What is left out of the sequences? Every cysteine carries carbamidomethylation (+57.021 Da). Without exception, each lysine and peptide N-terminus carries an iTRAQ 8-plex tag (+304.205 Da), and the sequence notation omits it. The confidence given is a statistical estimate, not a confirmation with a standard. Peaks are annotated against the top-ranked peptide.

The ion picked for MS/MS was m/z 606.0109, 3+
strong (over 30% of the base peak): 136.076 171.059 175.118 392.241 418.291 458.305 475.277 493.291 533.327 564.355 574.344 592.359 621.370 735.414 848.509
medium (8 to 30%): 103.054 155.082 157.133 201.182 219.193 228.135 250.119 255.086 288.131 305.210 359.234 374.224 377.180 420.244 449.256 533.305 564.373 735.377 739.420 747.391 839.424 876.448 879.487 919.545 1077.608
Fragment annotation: y(1) +R 175.118, y(3) +AL 359.234, y(4) +V 458.305, y(5) +Y 621.370, y(6) +N 735.414, y(7) +L 848.509, y(8) +A 919.545, y(10) +GT 1077.608, b(1) +S 392.241, b(2) +T 493.291, b(3) +V 592.359, b(4) +F 739.420, b(2)-H2O 475.277, b(3)-H2O 574.344, b(6)-H2O 879.487, a(3) 564.373, internal-LN 228.135, internal-NYV 377.180, imm(Y) 136.076, tag ion 305.210
Possible sequences:
#1 STVFGTALNYVALR [almost certain, 99%]
Formula: C76[13C]7H134N21[15N]O23
Theoretical neutral mass: 1815.0197 Da
Error: -4.9 ppm
Share of listed intensity explained: 63%
Cleavages seen: 11 of 13
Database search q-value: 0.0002
Protein match: Lanosterol synthase (Lss, Q8BLN5)
Location: 150-163
Taxon: Mus musculus
Observed mass: 1815.011 Da
Residues the ladder does not order: G5-T6, A12-L13

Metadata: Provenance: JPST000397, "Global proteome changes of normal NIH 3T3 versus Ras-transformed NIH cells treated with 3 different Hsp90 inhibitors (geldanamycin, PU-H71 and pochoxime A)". Origin (species): Mus musculus. The sample: material: cultured fibroblast cells; time: 24 h treatment; medium: DMEM with 10% fetal bovine serum; mixed in run: normal NIH-3T3 and Ras-transformed NIH-3T3 cells treated with vehicle (DMSO), geldanamycin, PU-H71 or pochoxime A. Proteins were digested with trypsin. Analysis was carried out on TripleTOF 5600.